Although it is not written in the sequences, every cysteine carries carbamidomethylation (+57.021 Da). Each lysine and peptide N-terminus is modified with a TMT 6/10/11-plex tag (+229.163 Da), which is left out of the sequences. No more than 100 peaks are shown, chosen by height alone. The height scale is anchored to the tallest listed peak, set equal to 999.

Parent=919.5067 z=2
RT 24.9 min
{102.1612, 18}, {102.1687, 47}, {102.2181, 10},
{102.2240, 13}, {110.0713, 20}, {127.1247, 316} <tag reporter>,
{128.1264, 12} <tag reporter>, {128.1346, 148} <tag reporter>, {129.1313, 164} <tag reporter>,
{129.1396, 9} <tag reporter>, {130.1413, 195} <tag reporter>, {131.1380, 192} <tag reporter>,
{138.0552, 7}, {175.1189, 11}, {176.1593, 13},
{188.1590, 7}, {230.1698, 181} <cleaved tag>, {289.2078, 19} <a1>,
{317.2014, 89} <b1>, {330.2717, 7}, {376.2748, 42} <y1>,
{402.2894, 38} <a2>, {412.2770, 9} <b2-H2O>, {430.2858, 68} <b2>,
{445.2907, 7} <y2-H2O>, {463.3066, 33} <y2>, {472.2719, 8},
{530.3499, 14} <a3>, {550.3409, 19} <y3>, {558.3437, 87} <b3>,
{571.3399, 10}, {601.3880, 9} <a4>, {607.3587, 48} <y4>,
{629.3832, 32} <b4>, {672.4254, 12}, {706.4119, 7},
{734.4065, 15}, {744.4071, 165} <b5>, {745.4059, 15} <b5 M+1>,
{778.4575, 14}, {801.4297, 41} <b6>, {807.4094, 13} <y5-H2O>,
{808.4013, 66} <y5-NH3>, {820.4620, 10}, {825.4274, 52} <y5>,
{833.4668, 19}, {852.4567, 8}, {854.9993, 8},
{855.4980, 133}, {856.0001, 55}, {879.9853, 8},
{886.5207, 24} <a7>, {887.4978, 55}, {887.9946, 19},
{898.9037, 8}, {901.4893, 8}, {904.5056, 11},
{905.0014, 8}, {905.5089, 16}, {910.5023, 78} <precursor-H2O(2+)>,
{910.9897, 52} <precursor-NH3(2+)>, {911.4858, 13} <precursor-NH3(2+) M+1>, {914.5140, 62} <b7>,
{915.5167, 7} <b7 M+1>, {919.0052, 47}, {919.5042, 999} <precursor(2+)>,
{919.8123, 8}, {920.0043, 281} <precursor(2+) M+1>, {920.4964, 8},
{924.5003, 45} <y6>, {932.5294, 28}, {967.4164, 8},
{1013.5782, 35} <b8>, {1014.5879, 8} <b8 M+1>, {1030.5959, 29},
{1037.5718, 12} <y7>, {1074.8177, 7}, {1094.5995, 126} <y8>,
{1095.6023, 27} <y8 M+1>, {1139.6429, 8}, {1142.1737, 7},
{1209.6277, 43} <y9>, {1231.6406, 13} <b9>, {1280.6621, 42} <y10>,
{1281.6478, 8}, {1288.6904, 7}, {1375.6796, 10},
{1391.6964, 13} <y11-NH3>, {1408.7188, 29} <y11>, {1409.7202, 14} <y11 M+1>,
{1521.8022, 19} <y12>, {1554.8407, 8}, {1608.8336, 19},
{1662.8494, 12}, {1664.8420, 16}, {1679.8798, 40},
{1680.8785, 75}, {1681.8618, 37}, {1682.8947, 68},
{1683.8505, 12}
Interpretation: SIQADGLVW[+31.9898]GSSK, probability 90%
Formula: C75[13C]8H134N18[15N]2O26; Theoretical neutral mass: 1836.9987 Da; Bond coverage: 12 of 12; Measured neutral mass: 1836.999 Da; Order not shown by the fragments: none

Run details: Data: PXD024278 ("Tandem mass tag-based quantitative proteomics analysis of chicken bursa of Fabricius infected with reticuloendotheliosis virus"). Species sampled: Gallus gallus. Recorded for this sample: strain: specific-pathogen-free chicken; material: bursa of Fabricius; fraction: 8. Proteolysis: trypsin. Spectra from Q Exactive Plus, fragmentation method HCD.